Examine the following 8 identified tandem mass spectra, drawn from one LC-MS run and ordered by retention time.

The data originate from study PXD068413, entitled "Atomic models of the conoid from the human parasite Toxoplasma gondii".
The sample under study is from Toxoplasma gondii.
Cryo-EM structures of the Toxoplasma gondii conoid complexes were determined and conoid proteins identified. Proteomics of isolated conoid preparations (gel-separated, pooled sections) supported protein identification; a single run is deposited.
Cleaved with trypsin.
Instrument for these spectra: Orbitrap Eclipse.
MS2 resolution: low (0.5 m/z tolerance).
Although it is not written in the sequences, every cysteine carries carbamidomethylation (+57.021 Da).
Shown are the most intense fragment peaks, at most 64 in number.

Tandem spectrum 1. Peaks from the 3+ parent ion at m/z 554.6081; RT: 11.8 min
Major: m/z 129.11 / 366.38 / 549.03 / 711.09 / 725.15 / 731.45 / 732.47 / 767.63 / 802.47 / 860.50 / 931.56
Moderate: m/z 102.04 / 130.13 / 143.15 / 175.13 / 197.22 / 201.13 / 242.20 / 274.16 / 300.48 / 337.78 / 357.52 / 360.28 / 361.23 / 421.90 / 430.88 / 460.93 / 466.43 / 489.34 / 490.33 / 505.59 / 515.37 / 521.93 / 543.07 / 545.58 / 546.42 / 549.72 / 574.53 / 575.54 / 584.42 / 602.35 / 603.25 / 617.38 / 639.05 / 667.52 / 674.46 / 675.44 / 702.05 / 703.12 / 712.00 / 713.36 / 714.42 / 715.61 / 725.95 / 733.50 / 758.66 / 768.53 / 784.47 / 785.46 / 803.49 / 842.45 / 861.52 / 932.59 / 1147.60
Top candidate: KLSGESEAEGGQEGKR [very high]
Matched intensity: 66% | Bond coverage: 12 of 15 | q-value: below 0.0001 | Neutral mass: 1660.802 Da
Peaks accounted for: {"175.13": "y1+", "360.28": "y3+", "489.34": "y4+", "617.38": "y5+", "674.46": "y6+", "337.78": "y6++", "860.50": "y8+", "430.88": "y8++", "1147.60": "y11+", "574.53": "y11++", "639.05": "y12++", "667.52": "y13++", "711.09": "y14++", "767.63": "y15++", "242.20": "b2+", "515.37": "b5+", "602.35": "b6+", "802.47": "b8+", "842.45": "y8-H2O+", "421.90": "y8-H2O++", "521.93": "y10-H2O++", "702.05": "y14-H2O++", "758.66": "y15-H2O++", "584.42": "b6-H2O+", "784.47": "b8-H2O+", "366.38": "b7++ or y7++", "466.43": "y9++ or b9++", "714.42": "b7-NH3+ or y7-NH3+", "731.45": "y7+ or b7+", "931.56": "y9+ or b9+", "549.03": "precursor-H2O+++", "603.25": "b6+ isotope", "675.44": "y6+ isotope", "803.49": "b8+ isotope", "861.52": "y8+ isotope"}

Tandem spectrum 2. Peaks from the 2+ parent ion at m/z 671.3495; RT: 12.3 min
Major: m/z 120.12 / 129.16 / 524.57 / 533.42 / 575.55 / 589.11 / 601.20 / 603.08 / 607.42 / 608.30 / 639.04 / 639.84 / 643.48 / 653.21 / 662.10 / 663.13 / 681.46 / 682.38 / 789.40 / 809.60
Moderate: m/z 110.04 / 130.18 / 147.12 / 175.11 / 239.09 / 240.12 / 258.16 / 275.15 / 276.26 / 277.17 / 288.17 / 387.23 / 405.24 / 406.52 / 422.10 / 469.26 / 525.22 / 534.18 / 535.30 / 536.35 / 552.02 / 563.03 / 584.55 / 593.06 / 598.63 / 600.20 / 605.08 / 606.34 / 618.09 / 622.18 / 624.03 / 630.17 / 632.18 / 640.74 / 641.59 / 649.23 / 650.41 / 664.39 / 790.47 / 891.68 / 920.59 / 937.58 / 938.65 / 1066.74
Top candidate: AGFEQKPATHGAK [very high]
Matched intensity: 40% | Bond coverage: 8 of 12 | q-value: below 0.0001 | Neutral mass: 1340.684 Da
Peaks accounted for: {"147.12": "y1+", "275.15": "y3+", "584.55": "y6+", "681.46": "y7+", "809.60": "y8+", "937.58": "y9+", "1066.74": "y10+", "607.42": "y11++", "129.16": "b2+", "276.26": "b3+", "405.24": "b4+", "533.42": "b5+", "664.39": "y7-NH3+", "920.59": "y9-NH3+", "387.23": "b4-H2O+", "643.48": "b6-H2O+", "258.16": "b3-H2O+ or y3-NH3+", "662.10": "precursor-H2O++", "110.04": "Imm-H", "120.12": "Imm-F", "682.38": "y7+ isotope"}

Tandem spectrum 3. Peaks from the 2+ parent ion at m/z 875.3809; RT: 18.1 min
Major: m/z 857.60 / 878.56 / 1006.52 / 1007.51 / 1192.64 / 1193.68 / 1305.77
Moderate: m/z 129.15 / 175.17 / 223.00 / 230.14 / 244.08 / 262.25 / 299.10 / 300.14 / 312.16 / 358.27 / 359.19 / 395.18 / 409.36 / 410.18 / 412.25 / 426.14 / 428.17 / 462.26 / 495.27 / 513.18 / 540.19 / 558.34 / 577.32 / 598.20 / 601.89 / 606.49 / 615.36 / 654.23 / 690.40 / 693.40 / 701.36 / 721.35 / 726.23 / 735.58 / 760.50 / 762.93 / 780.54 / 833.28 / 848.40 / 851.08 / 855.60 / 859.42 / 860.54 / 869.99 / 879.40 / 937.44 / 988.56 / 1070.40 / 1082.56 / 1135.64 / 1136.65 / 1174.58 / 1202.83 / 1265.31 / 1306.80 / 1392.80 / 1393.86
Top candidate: GGDQSLGEEPSSGSAESR [very high]
Matched intensity: 55% | Bond coverage: 12 of 17 | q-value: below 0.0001 | Neutral mass: 1748.747 Da
Peaks accounted for: {"175.17": "y1+", "262.25": "y2+", "462.26": "y4+", "606.49": "y6+", "693.40": "y7+", "780.54": "y8+", "1006.52": "y10+", "1135.64": "y11+", "1192.64": "y12+", "1305.77": "y13+", "1392.80": "y14+", "230.14": "b3+", "358.27": "b4+", "558.34": "b6+", "615.36": "b7+", "859.42": "y9-H2O+", "988.56": "y10-H2O+", "1174.58": "y12-H2O+", "428.17": "b5-NH3+", "855.60": "b9-H2O+", "1007.51": "y10+ isotope", "1136.65": "y11+ isotope", "1193.68": "y12+ isotope", "1306.80": "y13+ isotope", "1393.86": "y14+ isotope"}

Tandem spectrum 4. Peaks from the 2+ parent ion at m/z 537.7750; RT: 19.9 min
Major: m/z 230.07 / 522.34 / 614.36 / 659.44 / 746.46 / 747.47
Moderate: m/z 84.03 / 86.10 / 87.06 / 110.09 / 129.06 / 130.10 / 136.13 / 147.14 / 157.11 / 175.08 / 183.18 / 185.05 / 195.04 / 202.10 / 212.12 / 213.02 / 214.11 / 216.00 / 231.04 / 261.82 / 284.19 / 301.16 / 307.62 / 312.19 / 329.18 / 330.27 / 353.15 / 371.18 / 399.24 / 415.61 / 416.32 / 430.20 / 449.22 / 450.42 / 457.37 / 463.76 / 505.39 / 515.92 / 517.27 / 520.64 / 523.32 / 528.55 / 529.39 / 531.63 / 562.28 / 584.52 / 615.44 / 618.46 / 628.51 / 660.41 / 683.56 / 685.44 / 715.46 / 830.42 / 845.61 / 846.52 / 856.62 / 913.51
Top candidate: DNVSPLGSSAK [very high]
Matched intensity: 53% | Bond coverage: 7 of 10 | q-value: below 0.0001 | Neutral mass: 1073.535 Da
Peaks accounted for: {"147.14": "y1+", "449.22": "y5+", "562.28": "y6+", "659.44": "y7+", "746.46": "y8+", "845.61": "y9+", "230.07": "b2+", "329.18": "b3+", "416.32": "b4+", "683.56": "b7+", "129.06": "y1-H2O+", "212.12": "b2-H2O+", "213.02": "b2-NH3+", "312.19": "b3-NH3+", "399.24": "b4-NH3+", "202.10": "a2+", "301.16": "a3+", "86.10": "Imm-L/I", "660.41": "y7+ isotope", "747.47": "y8+ isotope", "846.52": "y9+ isotope"}

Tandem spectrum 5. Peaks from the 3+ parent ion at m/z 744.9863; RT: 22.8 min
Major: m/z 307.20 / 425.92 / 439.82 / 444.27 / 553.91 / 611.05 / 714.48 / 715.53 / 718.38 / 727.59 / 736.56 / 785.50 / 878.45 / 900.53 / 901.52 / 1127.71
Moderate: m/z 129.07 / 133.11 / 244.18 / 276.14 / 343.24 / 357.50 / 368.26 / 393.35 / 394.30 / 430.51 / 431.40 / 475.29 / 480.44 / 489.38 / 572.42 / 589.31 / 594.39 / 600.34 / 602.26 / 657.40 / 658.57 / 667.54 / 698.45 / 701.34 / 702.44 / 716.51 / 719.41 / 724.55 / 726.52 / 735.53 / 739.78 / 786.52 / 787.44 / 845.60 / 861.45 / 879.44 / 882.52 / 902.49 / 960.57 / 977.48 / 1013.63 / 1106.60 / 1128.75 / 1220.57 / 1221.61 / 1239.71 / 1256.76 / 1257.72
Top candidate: CDKNAECVENLDAGGGVHCK [very high]
Matched intensity: 67% | Bond coverage: 14 of 19 | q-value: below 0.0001 | Neutral mass: 2231.937 Da
Peaks accounted for: {"307.20": "y2+", "444.27": "y3+", "600.34": "y5+", "657.40": "y6+", "714.48": "y7+", "785.50": "y8+", "393.35": "y8++", "900.53": "y9+", "1013.63": "y10+", "1127.71": "y11+", "1256.76": "y12+", "276.14": "b2+", "589.31": "b5+", "718.38": "b6+", "878.45": "b7+", "439.82": "b7++", "977.48": "b8+", "489.38": "b8++", "1106.60": "b9+", "553.91": "b9++", "1220.57": "b10+", "667.54": "b11++", "882.52": "y9-H2O+", "701.34": "b6-NH3+", "861.45": "b7-NH3+", "133.11": "a1+", "611.05": "b10++ or y17+++", "715.53": "y7+ isotope", "719.41": "b6+ isotope", "786.52": "y8+ isotope", "879.44": "b7+ isotope", "901.52": "y9+ isotope", "1128.75": "y11+ isotope", "1221.61": "b10+ isotope", "1257.72": "y12+ isotope"}

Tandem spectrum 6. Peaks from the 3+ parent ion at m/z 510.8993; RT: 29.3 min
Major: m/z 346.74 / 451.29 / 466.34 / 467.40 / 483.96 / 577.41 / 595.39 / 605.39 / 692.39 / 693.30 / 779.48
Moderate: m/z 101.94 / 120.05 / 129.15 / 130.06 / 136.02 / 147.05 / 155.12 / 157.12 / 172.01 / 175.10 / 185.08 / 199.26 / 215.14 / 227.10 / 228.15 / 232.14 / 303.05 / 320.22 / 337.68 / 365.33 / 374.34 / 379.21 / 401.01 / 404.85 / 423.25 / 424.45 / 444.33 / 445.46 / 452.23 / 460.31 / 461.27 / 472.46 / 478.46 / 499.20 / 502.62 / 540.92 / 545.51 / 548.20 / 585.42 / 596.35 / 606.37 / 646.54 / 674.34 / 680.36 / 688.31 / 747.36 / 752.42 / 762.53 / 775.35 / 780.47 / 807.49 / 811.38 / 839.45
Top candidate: RYMPGM[Oxidation]SPESFGR [very high]
Matched intensity: 53% | Bond coverage: 10 of 12 | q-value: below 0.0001 | Neutral mass: 1529.676 Da
Peaks accounted for: {"175.10": "y1+", "232.14": "y2+", "379.21": "y3+", "466.34": "y4+", "595.39": "y5+", "692.39": "y6+", "346.74": "y6++", "779.48": "y7+", "540.92": "y10++", "320.22": "b2+", "451.29": "b3+", "605.39": "b5+", "752.42": "b6+", "839.45": "b7+", "129.15": "a1+", "423.25": "a3+", "120.05": "Imm-F", "136.02": "Imm-Y", "452.23": "b3+ isotope", "596.35": "y5+ isotope", "693.30": "y6+ isotope", "780.47": "y7+ isotope"}

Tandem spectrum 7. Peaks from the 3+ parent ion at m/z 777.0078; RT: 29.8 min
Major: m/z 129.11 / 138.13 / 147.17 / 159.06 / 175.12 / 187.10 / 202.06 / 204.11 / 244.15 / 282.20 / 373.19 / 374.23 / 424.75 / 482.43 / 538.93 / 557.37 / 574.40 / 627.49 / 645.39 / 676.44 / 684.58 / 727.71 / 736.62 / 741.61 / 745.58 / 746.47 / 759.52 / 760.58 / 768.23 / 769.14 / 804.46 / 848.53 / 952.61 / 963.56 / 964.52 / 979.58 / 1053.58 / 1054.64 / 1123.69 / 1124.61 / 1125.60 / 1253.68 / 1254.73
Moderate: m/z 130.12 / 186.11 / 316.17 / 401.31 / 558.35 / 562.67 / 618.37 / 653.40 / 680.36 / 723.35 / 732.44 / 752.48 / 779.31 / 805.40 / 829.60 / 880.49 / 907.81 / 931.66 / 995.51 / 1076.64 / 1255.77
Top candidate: DAEAEHVQDEEIDATEDEKR [very high]
Matched intensity: 43% | Bond coverage: 13 of 19 | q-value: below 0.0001 | Neutral mass: 2328.002 Da
Peaks accounted for: {"175.12": "y1+", "676.44": "y5+", "848.53": "y7+", "963.56": "y8+", "482.43": "y8++", "1076.64": "y9+", "538.93": "y9++", "907.81": "y15++", "187.10": "b2+", "316.17": "b3+", "653.40": "b6+", "752.48": "b7+", "880.49": "b8+", "995.51": "b9+", "1124.61": "b10+", "562.67": "b10++", "1253.68": "b11+", "627.49": "b11++", "741.61": "b13++", "618.37": "b11-H2O++", "732.44": "b13-H2O++", "964.52": "y8+ isotope", "1125.60": "b10+ isotope", "1254.73": "b11+ isotope"}

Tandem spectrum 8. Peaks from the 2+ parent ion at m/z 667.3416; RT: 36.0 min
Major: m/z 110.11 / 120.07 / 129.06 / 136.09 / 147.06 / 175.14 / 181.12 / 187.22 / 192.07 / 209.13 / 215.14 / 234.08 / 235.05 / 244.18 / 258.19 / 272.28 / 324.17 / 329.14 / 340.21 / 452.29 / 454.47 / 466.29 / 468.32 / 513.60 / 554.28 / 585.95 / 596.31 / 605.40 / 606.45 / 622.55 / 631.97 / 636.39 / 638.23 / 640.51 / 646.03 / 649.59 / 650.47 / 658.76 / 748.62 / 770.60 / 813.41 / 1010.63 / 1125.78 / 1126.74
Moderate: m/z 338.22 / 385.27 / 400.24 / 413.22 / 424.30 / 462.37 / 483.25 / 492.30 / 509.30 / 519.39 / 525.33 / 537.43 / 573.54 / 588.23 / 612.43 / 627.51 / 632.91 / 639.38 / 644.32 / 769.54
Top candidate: AHDGAITSISFSK [very high]
Matched intensity: 33% | Bond coverage: 8 of 12 | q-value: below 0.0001 | Neutral mass: 1332.669 Da
Peaks accounted for: {"147.06": "y1+", "234.08": "y2+", "468.32": "y4+", "769.54": "y7+", "385.27": "y7++", "1010.63": "y10+", "1125.78": "y11+", "631.97": "y12++", "209.13": "b2+", "324.17": "b3+", "452.29": "b5+", "129.06": "y1-H2O+", "181.12": "a2+", "424.30": "a5+", "110.11": "Imm-H", "120.07": "Imm-F", "1126.74": "y11+ isotope"}